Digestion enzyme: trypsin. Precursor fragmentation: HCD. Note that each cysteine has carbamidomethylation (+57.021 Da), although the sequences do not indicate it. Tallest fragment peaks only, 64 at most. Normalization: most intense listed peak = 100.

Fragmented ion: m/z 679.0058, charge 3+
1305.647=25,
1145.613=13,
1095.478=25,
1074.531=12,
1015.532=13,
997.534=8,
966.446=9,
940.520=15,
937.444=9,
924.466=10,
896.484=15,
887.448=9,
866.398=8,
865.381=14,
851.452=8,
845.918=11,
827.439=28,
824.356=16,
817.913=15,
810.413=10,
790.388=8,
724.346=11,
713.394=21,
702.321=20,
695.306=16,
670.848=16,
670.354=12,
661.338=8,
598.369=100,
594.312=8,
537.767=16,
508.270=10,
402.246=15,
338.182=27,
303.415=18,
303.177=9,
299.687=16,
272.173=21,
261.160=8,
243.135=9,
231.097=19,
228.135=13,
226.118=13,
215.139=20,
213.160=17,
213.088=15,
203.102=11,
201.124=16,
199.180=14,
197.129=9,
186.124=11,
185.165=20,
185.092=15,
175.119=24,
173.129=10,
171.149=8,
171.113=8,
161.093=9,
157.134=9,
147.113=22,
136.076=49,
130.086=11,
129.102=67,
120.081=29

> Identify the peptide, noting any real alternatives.
KEVCNAYTELNDPVVQR (very strong, 99%)

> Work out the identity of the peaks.
- imm Y, 136.08
- y1, 175.12
- y5^2, 299.69
- y2, 303.18
- y3, 402.25
- y5, 598.37
- b6, 702.32
- y6, 713.39
- y7-17, 810.41
- y7, 827.44
- b7, 865.38
- y8, 940.52
- b9, 1095.48

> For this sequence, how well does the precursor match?
Against the calculated m/z of 679.0020, the error is +5.7 ppm.

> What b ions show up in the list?
b6, b7 and b9.

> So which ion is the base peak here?
m/z 598.369 corresponds to y5, i.e. the last 5 residues (PVVQR), charge 1+.